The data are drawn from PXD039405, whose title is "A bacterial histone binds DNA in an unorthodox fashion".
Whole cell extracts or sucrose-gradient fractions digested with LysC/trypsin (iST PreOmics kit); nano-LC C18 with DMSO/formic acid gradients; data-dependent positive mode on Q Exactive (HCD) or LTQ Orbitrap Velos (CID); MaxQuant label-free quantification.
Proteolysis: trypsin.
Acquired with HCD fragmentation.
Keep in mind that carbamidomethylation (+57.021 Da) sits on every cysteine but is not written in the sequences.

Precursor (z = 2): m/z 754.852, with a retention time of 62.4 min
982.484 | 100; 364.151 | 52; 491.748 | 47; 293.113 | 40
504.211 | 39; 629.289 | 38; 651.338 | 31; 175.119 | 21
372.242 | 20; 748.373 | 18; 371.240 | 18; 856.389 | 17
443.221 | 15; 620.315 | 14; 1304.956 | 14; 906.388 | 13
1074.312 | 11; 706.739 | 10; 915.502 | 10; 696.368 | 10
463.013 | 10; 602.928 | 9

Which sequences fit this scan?
YEAYPHQLSGGMR
Certainty: 0.99
Not ruled out: nothing close

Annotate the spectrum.
y9+: 982.48
b3+: 364.15
y9++: 491.75
b2+: 293.11
y1+: 175.12
y7+: 748.37
y8++: 443.22
y6+: 620.32

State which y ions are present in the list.
y1, y6, y7, y8 and y9.